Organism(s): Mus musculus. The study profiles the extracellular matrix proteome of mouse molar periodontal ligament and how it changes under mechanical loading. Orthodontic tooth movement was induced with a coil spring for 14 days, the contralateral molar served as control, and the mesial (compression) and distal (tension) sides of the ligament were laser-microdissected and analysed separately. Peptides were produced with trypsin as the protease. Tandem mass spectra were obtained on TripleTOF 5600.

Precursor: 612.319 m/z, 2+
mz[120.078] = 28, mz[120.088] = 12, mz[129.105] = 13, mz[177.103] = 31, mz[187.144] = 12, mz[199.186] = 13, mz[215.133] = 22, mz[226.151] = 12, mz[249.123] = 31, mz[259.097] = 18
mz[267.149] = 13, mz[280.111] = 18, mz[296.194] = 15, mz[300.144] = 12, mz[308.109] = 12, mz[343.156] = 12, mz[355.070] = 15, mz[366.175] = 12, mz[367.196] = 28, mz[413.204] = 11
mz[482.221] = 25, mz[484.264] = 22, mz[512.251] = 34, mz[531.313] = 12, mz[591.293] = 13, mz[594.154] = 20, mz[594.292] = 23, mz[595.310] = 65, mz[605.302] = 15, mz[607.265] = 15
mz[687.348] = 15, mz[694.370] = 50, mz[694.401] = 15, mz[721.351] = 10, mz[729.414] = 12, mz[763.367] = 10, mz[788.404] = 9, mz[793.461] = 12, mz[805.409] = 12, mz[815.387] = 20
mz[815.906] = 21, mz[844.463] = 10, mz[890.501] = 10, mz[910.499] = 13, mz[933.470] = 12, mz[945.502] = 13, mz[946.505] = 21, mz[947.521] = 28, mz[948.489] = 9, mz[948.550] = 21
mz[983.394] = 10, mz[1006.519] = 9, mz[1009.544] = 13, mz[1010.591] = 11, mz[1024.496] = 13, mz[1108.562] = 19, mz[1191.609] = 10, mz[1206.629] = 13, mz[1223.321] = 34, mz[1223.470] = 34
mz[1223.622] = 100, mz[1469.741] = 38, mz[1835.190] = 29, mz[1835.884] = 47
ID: EFGPVVIDYGK 99%
Mods: none
Elemental formula: C58H86N12O17
Calculated monoisotopic mass: 1222.6234 Da
Bonds covered: 7 of 10
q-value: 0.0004
From protein: Cytoplasmic dynein 1 heavy chain 1 (Dync1h1, Q9JHU4)
Order not fixed by the main ion series: E1-F2, Y9-K11
Annotation:
mz[120.078] = 28 F immonium, mz[120.088] = 12 ?, mz[129.105] = 13 ?, mz[177.103] = 31 ?, mz[187.144] = 12 ?, mz[199.186] = 13 ?, mz[215.133] = 22 ?, mz[226.151] = 12 ?, mz[249.123] = 31 a2, mz[259.097] = 18 ?
mz[267.149] = 13 ?, mz[280.111] = 18 ?, mz[296.194] = 15 ?, mz[300.144] = 12 ?, mz[308.109] = 12 ?, mz[343.156] = 12 ?, mz[355.070] = 15 ?, mz[366.175] = 12 ?, mz[367.196] = 28 y3, mz[413.204] = 11 ?
mz[482.221] = 25 y4, mz[484.264] = 22 ?, mz[512.251] = 34 b5-H2O, mz[531.313] = 12 ?, mz[591.293] = 13 ?, mz[594.154] = 20 ?, mz[594.292] = 23 ?, mz[595.310] = 65 y5, mz[605.302] = 15 ?, mz[607.265] = 15 ?
mz[687.348] = 15 ?, mz[694.370] = 50 y6, mz[694.401] = 15 ?, mz[721.351] = 10 ?, mz[729.414] = 12 ?, mz[763.367] = 10 ?, mz[788.404] = 9 ?, mz[793.461] = 12 y7, mz[805.409] = 12 ?, mz[815.387] = 20 ?
mz[815.906] = 21 ?, mz[844.463] = 10 ?, mz[890.501] = 10 y8, mz[910.499] = 13 ?, mz[933.470] = 12 ?, mz[945.502] = 13 ?, mz[946.505] = 21 ?, mz[947.521] = 28 y9, mz[948.489] = 9 ?, mz[948.550] = 21 ?
mz[983.394] = 10 ?, mz[1006.519] = 9 ?, mz[1009.544] = 13 ?, mz[1010.591] = 11 ?, mz[1024.496] = 13 ?, mz[1108.562] = 19 ?, mz[1191.609] = 10 ?, mz[1206.629] = 13 ?, mz[1223.321] = 34 ?, mz[1223.470] = 34 ?
mz[1223.622] = 100 ?, mz[1469.741] = 38 ?, mz[1835.190] = 29 ?, mz[1835.884] = 47 ?